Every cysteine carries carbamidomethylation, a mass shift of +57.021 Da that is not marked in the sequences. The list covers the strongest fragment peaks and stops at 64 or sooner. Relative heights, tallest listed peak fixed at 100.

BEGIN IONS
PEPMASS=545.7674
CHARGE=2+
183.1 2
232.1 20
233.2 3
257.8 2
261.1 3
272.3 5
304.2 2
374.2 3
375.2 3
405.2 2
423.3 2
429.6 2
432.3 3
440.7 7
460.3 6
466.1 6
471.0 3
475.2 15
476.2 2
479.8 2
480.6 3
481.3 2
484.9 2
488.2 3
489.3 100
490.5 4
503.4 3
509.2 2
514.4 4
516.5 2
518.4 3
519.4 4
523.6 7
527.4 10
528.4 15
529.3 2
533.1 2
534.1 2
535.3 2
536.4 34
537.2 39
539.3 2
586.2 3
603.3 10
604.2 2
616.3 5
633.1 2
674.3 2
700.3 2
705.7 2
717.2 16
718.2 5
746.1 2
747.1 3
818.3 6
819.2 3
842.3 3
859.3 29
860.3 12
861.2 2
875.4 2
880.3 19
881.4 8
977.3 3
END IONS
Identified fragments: [(183.1, "a2"), (232.1, "y2"), (374.2, "b3"), (440.7, "y8 2+"), (460.3, "a4"), (475.2, "y5"), (476.2, "y5 13C"), (488.2, "b4"), (489.3, "y9 2+"), (537.2, "parent-H2O 2+"), (586.2, "y6-NH3"), (603.3, "y6"), (604.2, "y6 13C"), (616.3, "b5"), (700.3, "y7-NH3"), (717.2, "y7"), (718.2, "y7 13C"), (842.3, "b8-NH3"), (859.3, "b8"), (860.3, "b8 13C"), (880.3, "y8"), (881.4, "y8 13C")]
Putative peptide: LPYNQGADGR
Estimated confidence: secure
Modifications: none | Chemical formula: C46H71N15O16 | Theoretical neutral mass: 1089.5203 Da | Mass error: -0.1 ppm | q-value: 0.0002 | Taxon: Ceratopteris richardii | Residues the ladder does not order: G6-D8, G9-R10

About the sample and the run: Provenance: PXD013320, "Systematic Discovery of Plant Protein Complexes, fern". Sampled organism(s): Ceratopteris richardii. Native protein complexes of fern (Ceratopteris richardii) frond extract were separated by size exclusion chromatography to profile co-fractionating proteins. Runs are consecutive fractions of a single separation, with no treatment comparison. Enzymatic digestion was performed using trypsin. Mass spectrometer: Orbitrap Fusion. MS2 resolution: low (0.5 m/z tolerance).